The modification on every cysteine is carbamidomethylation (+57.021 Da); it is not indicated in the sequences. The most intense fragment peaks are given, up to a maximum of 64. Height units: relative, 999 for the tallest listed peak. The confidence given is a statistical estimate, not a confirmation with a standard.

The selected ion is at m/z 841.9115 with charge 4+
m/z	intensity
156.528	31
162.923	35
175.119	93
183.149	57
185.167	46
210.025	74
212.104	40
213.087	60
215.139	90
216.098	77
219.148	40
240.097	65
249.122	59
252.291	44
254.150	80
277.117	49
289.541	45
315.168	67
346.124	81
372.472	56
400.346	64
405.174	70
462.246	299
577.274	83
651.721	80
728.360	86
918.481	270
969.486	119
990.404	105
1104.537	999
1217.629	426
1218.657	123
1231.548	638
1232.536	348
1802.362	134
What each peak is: y1+ +R (175.12), y3+ +WT (462.25), y4+ +D (577.27), y7+ +NVK (918.48), y9+ +AD (1104.54), y10+ +I (1217.63), b6+ (728.36), b11+ (1231.55), a2+ (215.14), internal-TN (216.10), internal-FE-CO (249.12), internal-FE (277.12), internal-TNV (315.17), internal-TED (346.12)
Proposed peptides:
1. LEEREAGTTEDVVFEQTNVIADNVKDWTR: fairly confident
Modifications: none
Molecular formula: C144H226N40O53
Calculated mass: 3363.6219 Da
Mass error: -1.5 ppm
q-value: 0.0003
Measured neutral mass: 3363.617 Da
Residues whose order the peaks leave open: L1-A6, G7-D11, V12-V19, A21-D22, N23-K25, W27-T28

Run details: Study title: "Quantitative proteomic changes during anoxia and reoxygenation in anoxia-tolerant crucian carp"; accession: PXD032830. The sample: organism: Carassius carassius. The peptides come from proteins digested with trypsin. Data acquired on Q Exactive.